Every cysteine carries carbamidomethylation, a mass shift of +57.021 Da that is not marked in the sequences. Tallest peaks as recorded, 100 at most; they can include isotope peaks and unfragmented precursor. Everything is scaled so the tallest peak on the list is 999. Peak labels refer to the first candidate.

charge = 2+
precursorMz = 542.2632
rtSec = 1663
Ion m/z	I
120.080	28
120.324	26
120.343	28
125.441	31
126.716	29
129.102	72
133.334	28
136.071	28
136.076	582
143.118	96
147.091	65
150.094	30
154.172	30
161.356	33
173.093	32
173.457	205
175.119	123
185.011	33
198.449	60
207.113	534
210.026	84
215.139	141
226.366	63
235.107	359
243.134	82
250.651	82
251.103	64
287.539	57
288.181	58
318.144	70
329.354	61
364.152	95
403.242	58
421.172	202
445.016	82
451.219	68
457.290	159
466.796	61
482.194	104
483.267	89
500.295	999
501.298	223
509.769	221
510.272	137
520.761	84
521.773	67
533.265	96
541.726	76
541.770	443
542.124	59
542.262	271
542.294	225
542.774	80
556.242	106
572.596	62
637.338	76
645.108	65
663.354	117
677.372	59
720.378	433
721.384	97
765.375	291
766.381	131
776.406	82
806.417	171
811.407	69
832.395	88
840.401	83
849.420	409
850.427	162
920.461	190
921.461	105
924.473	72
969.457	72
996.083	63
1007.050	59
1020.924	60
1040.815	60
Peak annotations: 500.295 y4 | 136.076 Y immonium | 207.113 a2 | 720.378 y6 | 849.420 y7 | 235.107 b2 | 542.262 precursor^2 | 501.298 y4 isotope | 421.172 b4 | 920.461 y8 | 850.427 y7 isotope | 175.119 y1 | 663.354 y5 | 921.461 y8 isotope | 721.384 y6 isotope | 533.265 precursor-H2O^2 | 364.152 b3 | 483.267 y4-NH3 | 832.395 y7-NH3 | 250.651 y4^2 | 318.144 int GYP | 403.242 y3
Proposed sequence: YAEGYPGK[Carbamyl]R
Estimated probability: 0.90
Calculated monoisotopic mass: 1082.5145 Da
Error: -2.5 ppm
Backbone bonds with an ion: 7 of 8
From protein: Serine hydroxymethyltransferase (glyA, Q3ZZG3)
Protein positions: 51-59
Protein's organism: Dehalococcoides mccartyi
Neutral mass: 1082.512 Da
Residues the ladder does not order: G7-K8

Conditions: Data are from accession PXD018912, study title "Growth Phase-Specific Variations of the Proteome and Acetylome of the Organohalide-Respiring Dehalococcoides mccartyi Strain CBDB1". The sample originates from Dehalococcoides mccartyi CBDB1. The sample: strain: CBDB1; material: cells; medium: carbonate-buffered synthetic medium with acetate, hydrogen and 1,2,3-trichlorobenzene. The sample was digested using trypsin.